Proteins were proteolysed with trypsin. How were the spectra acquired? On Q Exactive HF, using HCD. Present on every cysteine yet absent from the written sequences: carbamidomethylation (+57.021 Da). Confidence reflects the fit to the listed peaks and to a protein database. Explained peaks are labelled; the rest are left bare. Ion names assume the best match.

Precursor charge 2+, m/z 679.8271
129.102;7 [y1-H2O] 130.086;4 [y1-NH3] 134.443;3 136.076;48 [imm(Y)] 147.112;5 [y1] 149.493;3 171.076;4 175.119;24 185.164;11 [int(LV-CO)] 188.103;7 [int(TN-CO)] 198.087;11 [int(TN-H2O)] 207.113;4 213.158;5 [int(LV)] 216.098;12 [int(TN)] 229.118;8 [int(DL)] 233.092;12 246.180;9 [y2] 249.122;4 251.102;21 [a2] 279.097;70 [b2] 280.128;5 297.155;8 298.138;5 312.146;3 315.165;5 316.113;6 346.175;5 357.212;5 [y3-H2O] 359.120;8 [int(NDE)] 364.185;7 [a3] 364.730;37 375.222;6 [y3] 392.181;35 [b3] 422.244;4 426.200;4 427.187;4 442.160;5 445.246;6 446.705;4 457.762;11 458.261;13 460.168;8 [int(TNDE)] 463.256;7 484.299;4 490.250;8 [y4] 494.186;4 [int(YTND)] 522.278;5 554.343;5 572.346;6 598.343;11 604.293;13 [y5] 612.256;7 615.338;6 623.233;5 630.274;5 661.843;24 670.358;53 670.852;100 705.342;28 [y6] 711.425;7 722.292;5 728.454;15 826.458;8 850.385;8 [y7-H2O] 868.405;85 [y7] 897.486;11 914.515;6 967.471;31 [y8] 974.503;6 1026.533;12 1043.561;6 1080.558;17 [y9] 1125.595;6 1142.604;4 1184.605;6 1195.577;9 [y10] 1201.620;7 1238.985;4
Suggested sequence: YDLVYTNDEVK, 99%
Modifications: none
Chemical formula: C61H91N13O22
Theoretical neutral mass: 1357.6402 Da
Intensity explained: 49%
Bonds covered: 10 of 10
Order taken from the database: none